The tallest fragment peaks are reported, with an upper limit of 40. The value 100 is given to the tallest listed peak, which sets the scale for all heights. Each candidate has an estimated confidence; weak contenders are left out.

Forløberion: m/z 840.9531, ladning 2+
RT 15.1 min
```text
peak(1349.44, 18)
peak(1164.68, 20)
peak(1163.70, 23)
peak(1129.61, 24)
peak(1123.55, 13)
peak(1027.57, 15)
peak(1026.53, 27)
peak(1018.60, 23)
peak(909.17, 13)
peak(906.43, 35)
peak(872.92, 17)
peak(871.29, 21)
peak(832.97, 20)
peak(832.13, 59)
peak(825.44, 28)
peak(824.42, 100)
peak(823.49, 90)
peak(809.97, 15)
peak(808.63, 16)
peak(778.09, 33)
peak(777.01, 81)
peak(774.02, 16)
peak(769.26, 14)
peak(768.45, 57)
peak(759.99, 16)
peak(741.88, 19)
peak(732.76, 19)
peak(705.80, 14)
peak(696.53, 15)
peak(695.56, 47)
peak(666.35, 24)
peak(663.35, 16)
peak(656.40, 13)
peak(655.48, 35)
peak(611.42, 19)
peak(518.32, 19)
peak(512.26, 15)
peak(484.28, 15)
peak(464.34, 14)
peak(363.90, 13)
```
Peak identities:
m/z 655.48: y5
m/z 768.45: y6
m/z 1018.60: y8
m/z 695.56: y12(2+)
m/z 777.01: y13(2+)
m/z 464.34: b4
m/z 663.35: b6
m/z 1026.53: b9
m/z 1163.70: b10
m/z 1129.61: y9-NH3
m/z 518.32: y4 or b5-NH3
m/z 832.13: parent-H2O(2+)
m/z 656.40: y5 iso1
m/z 769.26: y6 iso1
m/z 1027.57: b9 iso1
m/z 1164.68: b10 iso1
Proposed peptide: KYTAAQLHLHWGQK (very strong)
Chemical formula: C78H117N23O19
Mass error: +1.2 ppm
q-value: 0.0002
Neutral mass: 1679.892 Da
Order taken from the database: T3-A4, A5-Q6, L7-H8, W11-K14

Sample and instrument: The sample originates from Rattus norvegicus. Retinal protein extraction, reduction, alkylation and trypsin digestion; nanoLC on a 15 cm EASY-Spray PepMap C18 column with a 2 h gradient; data-dependent CID MS/MS on an LTQ Orbitrap Velos Pro; two technical repeats per sample. The sample: strain: Brown Norway; material: retina. Peptides were produced with trypsin as the protease. Run on LTQ Orbitrap Velos. Fragment m/z values are accurate only to about 0.5.